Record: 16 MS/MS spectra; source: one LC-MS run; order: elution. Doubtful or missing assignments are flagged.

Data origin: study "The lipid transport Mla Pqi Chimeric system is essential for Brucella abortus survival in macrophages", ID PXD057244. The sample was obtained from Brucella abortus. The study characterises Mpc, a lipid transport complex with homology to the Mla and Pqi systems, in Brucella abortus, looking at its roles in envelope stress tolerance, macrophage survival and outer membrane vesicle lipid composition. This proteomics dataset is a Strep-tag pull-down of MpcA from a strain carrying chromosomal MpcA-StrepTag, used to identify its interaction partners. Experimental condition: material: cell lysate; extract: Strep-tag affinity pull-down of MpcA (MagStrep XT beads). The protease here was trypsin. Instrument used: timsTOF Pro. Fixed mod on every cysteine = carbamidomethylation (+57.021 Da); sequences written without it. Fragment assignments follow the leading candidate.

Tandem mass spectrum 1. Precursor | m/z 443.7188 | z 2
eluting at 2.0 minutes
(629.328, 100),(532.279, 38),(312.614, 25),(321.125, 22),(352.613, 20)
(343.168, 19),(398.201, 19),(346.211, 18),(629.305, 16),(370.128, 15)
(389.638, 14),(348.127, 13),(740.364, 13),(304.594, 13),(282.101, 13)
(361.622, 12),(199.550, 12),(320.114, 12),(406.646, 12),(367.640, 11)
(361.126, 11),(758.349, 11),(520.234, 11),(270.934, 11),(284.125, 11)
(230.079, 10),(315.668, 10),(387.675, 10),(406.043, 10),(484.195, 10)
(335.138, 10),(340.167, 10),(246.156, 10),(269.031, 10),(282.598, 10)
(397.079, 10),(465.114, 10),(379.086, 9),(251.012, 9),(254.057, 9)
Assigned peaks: 346.211 y4, 532.279 y6, 629.328 y7, 740.364 y8-18, 284.125 internal EPG
Top candidate: GAEPGEAAGK, 90%

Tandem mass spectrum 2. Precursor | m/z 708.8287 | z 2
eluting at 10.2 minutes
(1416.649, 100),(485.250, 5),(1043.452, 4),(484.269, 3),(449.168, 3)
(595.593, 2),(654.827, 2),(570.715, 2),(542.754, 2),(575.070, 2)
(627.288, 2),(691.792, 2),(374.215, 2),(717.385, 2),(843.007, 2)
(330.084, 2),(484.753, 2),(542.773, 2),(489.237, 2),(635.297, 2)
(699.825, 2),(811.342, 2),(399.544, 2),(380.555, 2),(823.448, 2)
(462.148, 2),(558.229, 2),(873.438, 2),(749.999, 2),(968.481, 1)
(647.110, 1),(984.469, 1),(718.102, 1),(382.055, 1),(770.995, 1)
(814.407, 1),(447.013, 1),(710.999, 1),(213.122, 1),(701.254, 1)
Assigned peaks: 374.215 y3, 489.237 y4, 968.481 y8, 484.753 y8(2+), 635.297 y11(2+), 449.168 b4, 701.254 b6, 1043.452 b9, 814.407 y7-17, 811.342 b7-18, 699.825 prec-18(2+), 1416.649 prec
Top candidate: FADDHDKVDAQR, 90%

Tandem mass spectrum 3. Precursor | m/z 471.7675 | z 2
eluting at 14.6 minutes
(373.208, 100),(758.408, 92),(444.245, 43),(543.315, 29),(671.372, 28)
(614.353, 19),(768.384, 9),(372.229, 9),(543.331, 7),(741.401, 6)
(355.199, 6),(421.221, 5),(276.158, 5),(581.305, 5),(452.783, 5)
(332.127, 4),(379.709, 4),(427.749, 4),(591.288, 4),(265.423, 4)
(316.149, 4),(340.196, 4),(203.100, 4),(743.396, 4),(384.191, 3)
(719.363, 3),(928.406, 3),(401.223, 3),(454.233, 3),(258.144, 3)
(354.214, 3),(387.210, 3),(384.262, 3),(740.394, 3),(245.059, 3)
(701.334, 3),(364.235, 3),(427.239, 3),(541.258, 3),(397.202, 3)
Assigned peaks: 276.158 y2, 373.208 y3, 444.245 y4, 543.315 y5, 614.353 y6, 671.372 y7, 758.408 y8, 379.709 y8(2+), 258.144 y2-18, 355.199 y3-18, 740.394 y8-18, 427.239 y9-18(2+)
Top candidate: ALSGAVAPEK, 99%

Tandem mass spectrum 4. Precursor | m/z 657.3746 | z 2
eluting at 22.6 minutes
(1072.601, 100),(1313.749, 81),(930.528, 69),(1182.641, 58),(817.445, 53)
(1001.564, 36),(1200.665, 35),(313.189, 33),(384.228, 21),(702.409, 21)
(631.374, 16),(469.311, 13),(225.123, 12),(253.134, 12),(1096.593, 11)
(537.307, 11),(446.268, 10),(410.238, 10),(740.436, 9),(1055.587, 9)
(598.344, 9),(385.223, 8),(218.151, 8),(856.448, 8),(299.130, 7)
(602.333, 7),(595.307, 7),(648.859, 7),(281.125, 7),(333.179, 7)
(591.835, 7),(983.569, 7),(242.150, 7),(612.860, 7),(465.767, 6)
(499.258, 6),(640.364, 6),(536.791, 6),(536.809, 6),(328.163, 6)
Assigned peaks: 218.151 y2, 333.179 y3, 446.268 y4, 631.374 y6, 702.409 y7, 817.445 y8, 930.528 y9, 465.767 y9(2+), 1001.564 y10, 1072.601 y11, 536.809 y11(2+), 1200.665 y12, 242.150 b2, 313.189 b3, 384.228 b4, 1096.593 b11, 983.569 y10-18, 1055.587 y11-17, 1182.641 y12-18, 591.835 y12-18(2+), 225.123 b2-17, 595.307 b6-17, 648.859 prec-17(2+), 1313.749 prec
Top candidate: IQAAIDAGKLDAK, 99%

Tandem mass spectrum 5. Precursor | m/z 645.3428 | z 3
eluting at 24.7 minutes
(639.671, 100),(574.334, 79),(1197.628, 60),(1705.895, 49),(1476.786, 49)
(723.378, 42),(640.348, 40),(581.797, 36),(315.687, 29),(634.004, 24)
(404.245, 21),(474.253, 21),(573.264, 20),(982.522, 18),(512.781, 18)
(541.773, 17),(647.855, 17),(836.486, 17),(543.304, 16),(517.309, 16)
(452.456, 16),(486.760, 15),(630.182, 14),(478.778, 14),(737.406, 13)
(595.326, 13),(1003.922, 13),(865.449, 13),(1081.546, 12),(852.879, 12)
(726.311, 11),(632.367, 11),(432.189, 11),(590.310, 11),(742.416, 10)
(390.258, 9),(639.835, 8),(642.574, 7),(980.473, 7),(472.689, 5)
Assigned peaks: 517.309 y4, 574.334 y5, 737.406 y6, 865.449 y7, 1081.546 y9, 982.522 b8, 1197.628 b10, 595.326 b5-17, 723.378 b6-17, 590.310 b10-18(2+), 639.671 prec-17(3+)
Top candidate: QVVREQIESQYGQITR, 90%

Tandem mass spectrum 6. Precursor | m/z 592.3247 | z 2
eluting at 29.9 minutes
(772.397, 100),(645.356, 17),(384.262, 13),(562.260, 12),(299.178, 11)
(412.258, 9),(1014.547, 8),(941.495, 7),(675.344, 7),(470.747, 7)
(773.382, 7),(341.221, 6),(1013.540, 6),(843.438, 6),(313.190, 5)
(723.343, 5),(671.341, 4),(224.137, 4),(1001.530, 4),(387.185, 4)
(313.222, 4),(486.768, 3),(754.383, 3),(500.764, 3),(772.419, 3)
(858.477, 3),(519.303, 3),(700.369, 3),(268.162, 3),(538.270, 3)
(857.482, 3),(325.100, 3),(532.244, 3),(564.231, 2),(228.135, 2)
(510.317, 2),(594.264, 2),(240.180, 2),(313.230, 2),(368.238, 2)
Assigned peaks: 562.260 y5, 675.344 y6, 772.397 y7, 1013.540 y10, 412.258 b5, 754.383 y7-18, 224.137 b3-18, 384.262 a5, 228.135 internal VAG, 341.221 internal VAGL, 1014.547 y10 isotope
Top candidate: AVAGLPLGNTDR, 90%

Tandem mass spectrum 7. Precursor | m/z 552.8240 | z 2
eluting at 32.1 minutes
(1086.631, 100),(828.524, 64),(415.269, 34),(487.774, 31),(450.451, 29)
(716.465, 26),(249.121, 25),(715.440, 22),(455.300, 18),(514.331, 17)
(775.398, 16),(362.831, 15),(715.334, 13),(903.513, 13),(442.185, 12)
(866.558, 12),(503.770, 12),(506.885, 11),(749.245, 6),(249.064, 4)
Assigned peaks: 715.440 y6, 828.524 y7, 455.300 y4-17, 249.121 a2
Top candidate: EFLKDALIR, 90%

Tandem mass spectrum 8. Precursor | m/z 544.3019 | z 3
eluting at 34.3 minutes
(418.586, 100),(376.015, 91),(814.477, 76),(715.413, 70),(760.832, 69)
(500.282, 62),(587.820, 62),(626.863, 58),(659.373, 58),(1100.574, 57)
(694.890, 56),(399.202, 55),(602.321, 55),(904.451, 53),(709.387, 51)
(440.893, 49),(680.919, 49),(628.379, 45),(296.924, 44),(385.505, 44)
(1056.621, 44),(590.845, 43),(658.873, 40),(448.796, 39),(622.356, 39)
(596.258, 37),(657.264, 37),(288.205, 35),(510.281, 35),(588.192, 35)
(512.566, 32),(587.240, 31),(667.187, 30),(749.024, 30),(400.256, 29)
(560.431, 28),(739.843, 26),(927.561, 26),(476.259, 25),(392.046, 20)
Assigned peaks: 288.205 y2, 500.282 y4, 628.379 y5, 715.413 y6, 814.477 y7, 927.561 y8, 1056.621 y9, 602.321 y10(2+), 658.873 y11(2+), 626.863 y11-64(2+), 659.373 y11(2+) isotope
Top candidate: SGVALM(ox)EIVSKPDLR, 99%

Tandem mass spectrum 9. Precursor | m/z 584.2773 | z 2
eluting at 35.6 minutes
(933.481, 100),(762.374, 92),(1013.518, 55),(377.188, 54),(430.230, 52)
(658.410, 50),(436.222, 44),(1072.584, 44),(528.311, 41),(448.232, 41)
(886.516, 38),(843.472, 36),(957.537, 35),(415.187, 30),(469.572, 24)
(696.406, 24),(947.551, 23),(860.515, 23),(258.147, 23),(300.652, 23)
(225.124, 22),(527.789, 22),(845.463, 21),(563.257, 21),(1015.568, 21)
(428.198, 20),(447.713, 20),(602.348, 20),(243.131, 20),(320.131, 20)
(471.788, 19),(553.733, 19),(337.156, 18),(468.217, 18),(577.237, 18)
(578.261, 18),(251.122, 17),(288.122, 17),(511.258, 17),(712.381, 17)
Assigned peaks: 448.232 y3, 563.257 y4, 933.481 y8
Top candidate: SM(ox)GLSLDWSR, 90%

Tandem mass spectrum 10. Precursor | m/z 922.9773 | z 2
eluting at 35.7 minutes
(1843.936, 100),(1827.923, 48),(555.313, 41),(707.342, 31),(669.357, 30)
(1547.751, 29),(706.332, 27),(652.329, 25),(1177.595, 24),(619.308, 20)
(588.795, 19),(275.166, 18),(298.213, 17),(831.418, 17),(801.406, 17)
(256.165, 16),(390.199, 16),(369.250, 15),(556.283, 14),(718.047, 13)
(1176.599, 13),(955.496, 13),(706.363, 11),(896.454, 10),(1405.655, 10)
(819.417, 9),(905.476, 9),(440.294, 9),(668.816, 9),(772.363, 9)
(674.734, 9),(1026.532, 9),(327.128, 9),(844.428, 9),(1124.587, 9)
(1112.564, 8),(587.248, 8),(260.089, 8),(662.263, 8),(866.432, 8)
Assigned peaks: 275.166 y3, 390.199 y4, 619.308 y6, 706.332 y7, 819.417 y8, 1176.599 y11, 588.795 y11(2+), 1405.655 y13, 1547.751 y15, 866.432 y17(2+), 298.213 b3, 369.250 b4, 440.294 b5, 555.313 b6, 669.357 b7, 1026.532 b10, 801.406 y8-18, 652.329 b7-17, 256.165 internal AIA, 327.128 internal DNP
Top candidate: LAIAADNPM(ox)LLSTQDAGK, 99%

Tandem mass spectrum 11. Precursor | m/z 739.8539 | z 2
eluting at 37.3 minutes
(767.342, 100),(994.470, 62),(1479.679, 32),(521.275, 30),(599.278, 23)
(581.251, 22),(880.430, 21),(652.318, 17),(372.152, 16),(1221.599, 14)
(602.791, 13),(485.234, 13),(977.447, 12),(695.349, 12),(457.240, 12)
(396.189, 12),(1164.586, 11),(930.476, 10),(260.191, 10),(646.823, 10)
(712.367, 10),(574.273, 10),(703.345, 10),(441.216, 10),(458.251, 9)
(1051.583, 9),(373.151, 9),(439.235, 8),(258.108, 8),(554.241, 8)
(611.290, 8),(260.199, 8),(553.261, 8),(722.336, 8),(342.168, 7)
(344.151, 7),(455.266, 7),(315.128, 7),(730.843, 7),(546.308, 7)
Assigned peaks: 260.199 y2, 521.275 y4, 652.318 y5, 767.342 y6, 880.430 y7, 994.470 y8, 1164.586 y10, 1221.599 y11, 611.290 y11(2+), 646.823 y12(2+), 258.108 b3, 315.128 b4, 372.152 b5, 485.234 b6, 599.278 b7, 712.367 b8, 703.345 y6-64, 930.476 y8-64, 977.447 y8-17, 574.273 y10-17(2+), 602.791 y11-17(2+), 695.349 b8-17, 457.240 a6, 730.843 prec-18(2+)
Top candidate: DAAGGLNIDMNM(ox)LK, 95% / DAAGGLNIDM(ox)NMLK, 5%

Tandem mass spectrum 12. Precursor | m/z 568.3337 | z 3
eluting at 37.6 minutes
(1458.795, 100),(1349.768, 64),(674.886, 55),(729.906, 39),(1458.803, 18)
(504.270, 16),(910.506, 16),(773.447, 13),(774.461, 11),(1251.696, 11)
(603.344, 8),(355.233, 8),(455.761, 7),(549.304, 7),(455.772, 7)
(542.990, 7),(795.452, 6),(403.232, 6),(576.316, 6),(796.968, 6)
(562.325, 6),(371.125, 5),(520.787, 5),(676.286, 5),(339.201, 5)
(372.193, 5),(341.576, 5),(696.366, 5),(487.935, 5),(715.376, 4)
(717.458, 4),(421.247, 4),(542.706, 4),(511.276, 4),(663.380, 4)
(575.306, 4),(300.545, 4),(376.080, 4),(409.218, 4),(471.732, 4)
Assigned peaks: 504.270 y4, 603.344 y5, 773.447 y7, 910.506 y8, 455.761 y8(2+), 1251.696 y11, 674.886 y12(2+), 795.452 y14(2+), 355.233 b3, 511.276 y9-18(2+), 1458.803 y13-18, 729.906 y13-18(2+), 562.325 prec-18(3+), 339.201 internal LQP, 576.316 internal PLVEH
Top candidate: ILQPLVEHGLVETVR, 99%

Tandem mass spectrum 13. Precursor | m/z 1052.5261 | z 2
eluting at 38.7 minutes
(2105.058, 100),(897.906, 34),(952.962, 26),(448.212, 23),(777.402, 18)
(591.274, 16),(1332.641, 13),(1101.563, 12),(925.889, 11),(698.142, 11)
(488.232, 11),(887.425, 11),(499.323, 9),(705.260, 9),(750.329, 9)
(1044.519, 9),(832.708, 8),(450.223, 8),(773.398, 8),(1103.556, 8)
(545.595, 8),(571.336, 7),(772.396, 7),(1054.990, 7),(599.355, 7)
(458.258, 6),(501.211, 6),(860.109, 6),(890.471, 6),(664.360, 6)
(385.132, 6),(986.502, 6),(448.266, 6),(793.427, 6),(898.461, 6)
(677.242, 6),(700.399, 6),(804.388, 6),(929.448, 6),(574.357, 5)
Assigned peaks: 448.212 y4, 772.396 y7, 887.425 y8, 1101.563 y10, 458.258 b5, 571.336 b6, 700.399 b7, 1332.641 b13
Top candidate: SLVGTIESSELTDPQVGSER, 90%

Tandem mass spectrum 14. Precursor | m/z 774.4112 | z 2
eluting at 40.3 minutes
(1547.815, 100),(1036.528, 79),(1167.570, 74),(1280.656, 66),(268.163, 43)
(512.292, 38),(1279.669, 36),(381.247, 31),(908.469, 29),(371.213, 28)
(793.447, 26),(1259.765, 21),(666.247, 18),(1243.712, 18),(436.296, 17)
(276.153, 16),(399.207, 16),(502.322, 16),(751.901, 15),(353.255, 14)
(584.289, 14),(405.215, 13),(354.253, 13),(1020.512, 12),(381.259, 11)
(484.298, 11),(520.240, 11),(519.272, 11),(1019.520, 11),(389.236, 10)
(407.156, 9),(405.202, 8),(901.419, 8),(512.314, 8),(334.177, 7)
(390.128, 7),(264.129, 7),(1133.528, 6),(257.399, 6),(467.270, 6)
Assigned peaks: 276.153 y2, 389.236 y3, 502.322 y4, 793.447 y6, 908.469 y7, 1036.528 y8, 1167.570 y9, 584.289 y9(2+), 1280.656 y10, 268.163 b3, 381.247 b4, 512.292 b5, 1019.520 y8-17, 901.419 b8-17, 353.255 a4, 1547.815 prec, 405.215 internal YQL, 407.156 internal QDY, 520.240 internal DYQL
Top candidate: GPILMQDYQLIEK, 99%

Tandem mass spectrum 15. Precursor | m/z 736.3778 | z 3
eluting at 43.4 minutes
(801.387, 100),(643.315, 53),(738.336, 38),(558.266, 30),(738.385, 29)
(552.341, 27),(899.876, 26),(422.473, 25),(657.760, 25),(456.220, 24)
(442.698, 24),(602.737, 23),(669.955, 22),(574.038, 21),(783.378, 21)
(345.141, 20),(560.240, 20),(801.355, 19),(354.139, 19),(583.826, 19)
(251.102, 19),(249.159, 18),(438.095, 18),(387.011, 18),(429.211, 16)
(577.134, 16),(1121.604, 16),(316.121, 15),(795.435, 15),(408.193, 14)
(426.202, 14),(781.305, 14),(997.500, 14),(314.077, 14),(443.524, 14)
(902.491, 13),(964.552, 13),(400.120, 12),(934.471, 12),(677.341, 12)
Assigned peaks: 643.315 y6, 801.387 y8, 426.202 b5, 783.378 y8-18, 456.220 y9-18(2+), 408.193 b5-18, 552.341 internal PVEIL
Top candidate: EAGPAMPVEILGLQGTPQAGDR, 60% / none of these, 40%

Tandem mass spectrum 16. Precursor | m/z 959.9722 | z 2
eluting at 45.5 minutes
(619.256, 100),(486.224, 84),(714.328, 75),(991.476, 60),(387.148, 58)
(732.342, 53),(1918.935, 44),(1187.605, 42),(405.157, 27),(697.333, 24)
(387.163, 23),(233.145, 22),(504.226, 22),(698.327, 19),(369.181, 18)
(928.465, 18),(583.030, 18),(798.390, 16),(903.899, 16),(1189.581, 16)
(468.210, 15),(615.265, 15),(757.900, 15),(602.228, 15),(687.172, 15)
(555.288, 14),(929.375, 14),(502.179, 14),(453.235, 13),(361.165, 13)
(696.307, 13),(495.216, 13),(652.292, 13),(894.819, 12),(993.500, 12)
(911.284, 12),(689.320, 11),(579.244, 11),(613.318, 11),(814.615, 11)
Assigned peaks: 991.476 y9, 1187.605 y11, 757.900 y14(2+), 405.157 b4, 504.226 b5, 619.256 b6, 732.342 b7, 928.465 b9, 387.148 b4-18, 486.224 b5-18, 714.328 b7-18, 1918.935 prec
Top candidate: DTTSVDLPVPDYEAALGR, 90%